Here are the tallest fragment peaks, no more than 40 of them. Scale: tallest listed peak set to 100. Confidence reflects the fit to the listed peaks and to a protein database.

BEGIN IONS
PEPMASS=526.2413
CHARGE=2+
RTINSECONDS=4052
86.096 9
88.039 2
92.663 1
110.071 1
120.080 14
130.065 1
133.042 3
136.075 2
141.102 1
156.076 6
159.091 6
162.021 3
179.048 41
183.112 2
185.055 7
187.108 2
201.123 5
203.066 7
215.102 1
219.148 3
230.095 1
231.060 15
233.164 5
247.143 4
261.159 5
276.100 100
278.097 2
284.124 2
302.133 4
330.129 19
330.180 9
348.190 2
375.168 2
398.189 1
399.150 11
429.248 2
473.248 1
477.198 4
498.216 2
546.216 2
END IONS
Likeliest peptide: DDVFLSVPC(cam) (prob. 0.99)
Calculated mass: 1050.4692 Da
Precursor mass error: -1.1 ppm
Intensity explained: 83%
Backbone bonds with an ion: 6 of 8
Source protein: L-lactate dehydrogenase A chain (LDHA, P00338)
Position in protein: 285-293
Species: Homo sapiens
Observed mass: 1050.468 Da
Stretches of unproven order: L5-S6
Interpreted peaks: 179.048 -> y1, 276.100 -> y2, 375.168 -> y3, 231.060 -> b2, 330.129 -> b3, 477.198 -> b4, 88.039 -> a1, 203.066 -> a2, 302.133 -> a3, 183.112 -> int LS-H2O, 187.108 -> int SV, 201.123 -> int LS, 215.102 -> int DV, 219.148 -> int VF-CO, 233.164 -> int FL-CO, 247.143 -> int VF, 261.159 -> int FL, 330.180 -> int FLS-H2O, 348.190 -> int FLS, 86.096 -> immonium L/I, 120.080 -> immonium F, 133.042 -> immonium C(cam)

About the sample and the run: The sample material stems from Homo sapiens. Recorded for this sample: material: saliva. Proteolytic enzyme: trypsin. MS instrument: Q Exactive | fragmentation: HCD.